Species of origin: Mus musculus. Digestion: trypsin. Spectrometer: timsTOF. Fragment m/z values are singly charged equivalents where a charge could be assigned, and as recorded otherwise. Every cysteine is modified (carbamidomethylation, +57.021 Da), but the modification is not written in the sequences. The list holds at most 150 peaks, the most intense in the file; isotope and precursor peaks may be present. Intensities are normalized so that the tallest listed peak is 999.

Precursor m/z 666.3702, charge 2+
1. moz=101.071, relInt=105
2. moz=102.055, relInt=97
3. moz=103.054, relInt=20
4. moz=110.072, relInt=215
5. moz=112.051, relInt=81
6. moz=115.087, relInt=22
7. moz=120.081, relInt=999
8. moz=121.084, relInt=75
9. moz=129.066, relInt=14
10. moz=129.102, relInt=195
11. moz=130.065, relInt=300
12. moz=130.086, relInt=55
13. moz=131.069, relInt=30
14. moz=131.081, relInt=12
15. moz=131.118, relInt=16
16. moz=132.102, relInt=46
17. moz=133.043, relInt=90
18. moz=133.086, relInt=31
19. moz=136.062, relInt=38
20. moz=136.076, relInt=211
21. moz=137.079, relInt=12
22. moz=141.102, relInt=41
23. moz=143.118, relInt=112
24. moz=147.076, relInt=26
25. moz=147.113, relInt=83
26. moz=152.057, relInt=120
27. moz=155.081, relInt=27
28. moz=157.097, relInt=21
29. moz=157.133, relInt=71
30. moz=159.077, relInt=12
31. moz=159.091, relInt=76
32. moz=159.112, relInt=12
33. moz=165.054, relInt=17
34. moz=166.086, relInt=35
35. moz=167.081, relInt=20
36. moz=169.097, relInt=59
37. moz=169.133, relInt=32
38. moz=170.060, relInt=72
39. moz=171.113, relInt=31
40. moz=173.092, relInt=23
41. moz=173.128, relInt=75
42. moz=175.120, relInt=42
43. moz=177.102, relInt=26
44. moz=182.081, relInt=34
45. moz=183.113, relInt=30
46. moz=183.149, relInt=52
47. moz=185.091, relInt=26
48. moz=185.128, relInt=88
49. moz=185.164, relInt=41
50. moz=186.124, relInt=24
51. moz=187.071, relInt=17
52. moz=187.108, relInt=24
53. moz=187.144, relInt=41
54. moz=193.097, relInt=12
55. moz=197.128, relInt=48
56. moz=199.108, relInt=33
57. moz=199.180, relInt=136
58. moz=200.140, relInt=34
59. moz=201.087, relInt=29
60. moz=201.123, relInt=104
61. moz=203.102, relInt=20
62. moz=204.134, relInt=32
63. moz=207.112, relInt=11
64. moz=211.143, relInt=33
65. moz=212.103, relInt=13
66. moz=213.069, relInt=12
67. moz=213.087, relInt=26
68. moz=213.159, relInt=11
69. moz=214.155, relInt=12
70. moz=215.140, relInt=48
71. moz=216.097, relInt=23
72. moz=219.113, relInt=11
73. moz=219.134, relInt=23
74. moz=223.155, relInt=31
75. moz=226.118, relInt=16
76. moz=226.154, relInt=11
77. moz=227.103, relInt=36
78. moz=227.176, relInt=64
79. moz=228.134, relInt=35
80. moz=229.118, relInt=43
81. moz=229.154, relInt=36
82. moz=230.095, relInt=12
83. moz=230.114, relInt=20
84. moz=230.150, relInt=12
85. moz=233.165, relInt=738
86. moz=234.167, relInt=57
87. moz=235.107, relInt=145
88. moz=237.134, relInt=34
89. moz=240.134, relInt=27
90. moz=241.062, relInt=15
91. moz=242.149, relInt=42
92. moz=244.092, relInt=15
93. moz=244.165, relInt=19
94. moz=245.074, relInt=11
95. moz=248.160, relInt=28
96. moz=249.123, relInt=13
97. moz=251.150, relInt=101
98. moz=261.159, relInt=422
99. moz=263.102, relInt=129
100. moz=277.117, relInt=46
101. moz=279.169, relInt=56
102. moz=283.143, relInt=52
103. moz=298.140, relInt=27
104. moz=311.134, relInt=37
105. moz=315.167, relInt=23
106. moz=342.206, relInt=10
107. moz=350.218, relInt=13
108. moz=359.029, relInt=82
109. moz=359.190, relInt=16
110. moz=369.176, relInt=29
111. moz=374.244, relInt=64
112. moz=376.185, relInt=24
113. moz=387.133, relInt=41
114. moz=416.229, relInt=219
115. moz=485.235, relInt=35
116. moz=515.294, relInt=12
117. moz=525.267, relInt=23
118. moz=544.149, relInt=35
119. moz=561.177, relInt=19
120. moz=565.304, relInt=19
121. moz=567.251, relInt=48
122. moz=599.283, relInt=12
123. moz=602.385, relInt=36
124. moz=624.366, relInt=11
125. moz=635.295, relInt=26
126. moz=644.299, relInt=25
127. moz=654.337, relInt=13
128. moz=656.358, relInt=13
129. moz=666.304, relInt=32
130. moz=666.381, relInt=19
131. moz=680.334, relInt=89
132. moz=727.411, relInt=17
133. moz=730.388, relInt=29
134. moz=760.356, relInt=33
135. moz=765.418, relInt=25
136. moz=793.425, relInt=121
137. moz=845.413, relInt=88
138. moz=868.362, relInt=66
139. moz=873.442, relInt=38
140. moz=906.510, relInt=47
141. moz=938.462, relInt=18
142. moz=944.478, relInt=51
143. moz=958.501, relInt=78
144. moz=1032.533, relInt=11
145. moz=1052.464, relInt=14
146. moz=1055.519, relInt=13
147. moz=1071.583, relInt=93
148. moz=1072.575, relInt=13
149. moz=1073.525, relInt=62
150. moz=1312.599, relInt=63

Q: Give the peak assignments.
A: y1 = 166.086, y2 = 279.169, y3 = 416.229, y4 = 515.294, y6 = 730.388, y7 = 845.413, y8 = 958.501, y9 = 1071.583, b2 = 261.159, b3 = 374.244, a2 = 233.165, int NTV = 315.167, int VHL = 350.218, imm. H = 110.072, imm. F = 120.081, imm. F iso1 = 121.084, a2 iso1 = 234.167

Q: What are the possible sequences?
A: FILLDNTVHLF [secure]

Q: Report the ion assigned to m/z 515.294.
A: For m/z 515.294, the assignment is y4: the last 4 residues (VHLF), charge 1+.

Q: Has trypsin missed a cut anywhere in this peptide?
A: Count: 0.

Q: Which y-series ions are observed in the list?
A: y1, y2, y3, y4, y6, y7, y8 and y9.

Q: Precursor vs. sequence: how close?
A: Against the calculated m/z of 666.3715, the error is -2.0 ppm.